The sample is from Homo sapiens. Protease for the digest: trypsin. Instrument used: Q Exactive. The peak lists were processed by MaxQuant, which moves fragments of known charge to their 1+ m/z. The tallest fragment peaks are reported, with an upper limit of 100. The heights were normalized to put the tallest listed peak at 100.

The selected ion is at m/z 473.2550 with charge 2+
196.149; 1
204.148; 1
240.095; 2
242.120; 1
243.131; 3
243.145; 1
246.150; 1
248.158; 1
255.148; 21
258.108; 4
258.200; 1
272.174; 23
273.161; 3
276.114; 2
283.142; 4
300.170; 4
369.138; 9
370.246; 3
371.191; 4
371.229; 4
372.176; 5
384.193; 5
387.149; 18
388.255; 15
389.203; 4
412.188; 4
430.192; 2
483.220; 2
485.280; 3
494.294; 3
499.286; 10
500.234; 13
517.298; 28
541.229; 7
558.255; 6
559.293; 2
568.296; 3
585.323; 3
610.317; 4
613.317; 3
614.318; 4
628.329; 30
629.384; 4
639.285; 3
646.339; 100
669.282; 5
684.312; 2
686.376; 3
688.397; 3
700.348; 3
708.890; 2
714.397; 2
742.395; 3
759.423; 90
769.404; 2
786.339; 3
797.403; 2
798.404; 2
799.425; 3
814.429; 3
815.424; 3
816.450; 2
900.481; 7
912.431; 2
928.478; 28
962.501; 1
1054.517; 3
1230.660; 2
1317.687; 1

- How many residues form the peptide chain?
  Its length is 7 residues.

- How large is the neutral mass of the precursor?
  Neutral mass: 944.495 Da; formula: (m/z − 1.00728) × 2.

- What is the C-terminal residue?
  Lysine, symbol K.

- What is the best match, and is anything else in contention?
  WLEEQLK (firm, 98%)

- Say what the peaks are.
  258.11 internal-EQ; 272.17 a2; 300.17 b2; 369.14 internal-EEQ-H2O; 370.25 y3-H2O; 371.19 internal-EQL; 371.23 y3-NH3; 372.18 internal-LEE; 387.15 internal-EEQ; 388.26 y3; 499.29 y4-H2O; 500.23 internal-LEEQ; 517.30 y4; 558.26 b4; 628.33 y5-H2O; 646.34 y5; 669.28 b5-NH3; 742.40 y6-NH3; 759.42 y6